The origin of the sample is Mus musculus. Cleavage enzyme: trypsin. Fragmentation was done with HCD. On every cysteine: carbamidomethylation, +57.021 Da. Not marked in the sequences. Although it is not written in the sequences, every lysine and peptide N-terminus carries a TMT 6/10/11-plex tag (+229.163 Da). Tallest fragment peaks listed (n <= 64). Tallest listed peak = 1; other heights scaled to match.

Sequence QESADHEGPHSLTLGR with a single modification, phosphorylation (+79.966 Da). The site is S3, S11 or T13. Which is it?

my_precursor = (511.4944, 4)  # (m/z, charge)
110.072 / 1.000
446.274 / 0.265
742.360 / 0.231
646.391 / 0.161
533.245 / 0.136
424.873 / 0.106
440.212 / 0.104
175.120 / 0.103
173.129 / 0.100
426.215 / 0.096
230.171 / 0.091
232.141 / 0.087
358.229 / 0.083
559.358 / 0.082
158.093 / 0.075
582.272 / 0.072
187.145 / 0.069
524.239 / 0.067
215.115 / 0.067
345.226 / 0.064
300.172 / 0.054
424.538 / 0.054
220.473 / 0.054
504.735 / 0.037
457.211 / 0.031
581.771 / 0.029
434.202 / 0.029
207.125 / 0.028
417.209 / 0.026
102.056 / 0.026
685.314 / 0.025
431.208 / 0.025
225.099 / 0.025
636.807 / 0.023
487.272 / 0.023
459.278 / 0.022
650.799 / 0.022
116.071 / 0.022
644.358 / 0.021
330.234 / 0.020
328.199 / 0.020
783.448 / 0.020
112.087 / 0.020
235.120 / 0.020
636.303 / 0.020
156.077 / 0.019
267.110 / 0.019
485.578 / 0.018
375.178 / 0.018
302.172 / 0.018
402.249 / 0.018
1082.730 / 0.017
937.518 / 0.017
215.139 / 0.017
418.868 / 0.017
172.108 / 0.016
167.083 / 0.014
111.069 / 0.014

Modification at S3 explains y6 at 646.391, y7 at 783.448 and y9 at 937.518; modification at S11 does not. Ion(s) y4 at 446.274, y5 at 559.358 and y6 at 646.391: match for S3, no match for T13. S3 carries the modification: QES[+79.9663]ADHEGPHSLTLGR.

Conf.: almost certain
What each peak is: 175.12 -> y1; 232.14 -> y2; 345.23 -> y3; 446.27 -> y4; 559.36 -> y5; 646.39 -> y6; 783.45 -> y7; 937.52 -> y9; 358.23 -> b1; 487.27 -> b2; 158.09 -> y1-NH3; 215.12 -> y2-NH3; 328.20 -> y3-NH3; 742.36 -> b5-H3PO4; 440.21 -> b6-H3PO4 2+; 504.74 -> b7-H3PO4 2+; 533.25 -> b8-H3PO4 2+; 581.77 -> b9-H3PO4 2+; 330.23 -> a1; 459.28 -> a2; 187.15 -> int. LT-CO; 207.13 -> int. PH-CO; 215.14 -> int. LT; 225.10 -> int. HS; 235.12 -> int. PH; 267.11 -> int. HE; 302.17 -> int. SLT; 102.06 -> imm. E; 110.07 -> imm. H; 112.09 -> imm. R-NH3; 230.17 -> cleaved tag